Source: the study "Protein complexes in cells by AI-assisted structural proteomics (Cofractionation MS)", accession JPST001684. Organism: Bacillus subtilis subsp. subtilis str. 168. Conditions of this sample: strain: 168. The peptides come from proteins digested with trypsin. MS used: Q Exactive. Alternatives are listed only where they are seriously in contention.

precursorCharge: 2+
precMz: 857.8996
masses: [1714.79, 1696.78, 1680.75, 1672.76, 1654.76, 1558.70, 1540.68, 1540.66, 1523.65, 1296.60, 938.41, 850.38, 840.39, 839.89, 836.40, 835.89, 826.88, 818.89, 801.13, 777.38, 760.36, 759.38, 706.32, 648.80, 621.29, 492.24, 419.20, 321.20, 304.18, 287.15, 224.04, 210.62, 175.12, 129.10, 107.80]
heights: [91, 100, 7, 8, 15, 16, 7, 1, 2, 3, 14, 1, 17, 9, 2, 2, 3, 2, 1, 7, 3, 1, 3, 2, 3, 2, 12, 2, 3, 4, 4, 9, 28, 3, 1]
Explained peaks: 175.12 -> y1 +R | 492.24 -> y4 +TSE | 621.29 -> y5 +E | 777.38 -> y6 +R | 1296.60 -> y10 | 648.80 -> y10++ | 304.18 -> b2 +FR | 419.20 -> b3 +D | 938.41 -> b7 | 706.32 -> b11++ | 1540.68 -> b12 +E | 759.38 -> y6-H2O | 760.36 -> y6-NH3 | 287.15 -> b2-NH3 | 1523.65 -> b12-NH3 | 1714.79 -> precursor
First choice: FRDWFADRETSER (high)
Theoretical neutral mass: 1713.7859 Da; Mass error: -0.7 ppm; Bonds covered: 7 of 12; Organism: Bacillus subtilis; Stretches of unproven order: F1-R2, W4-D7, T10-S11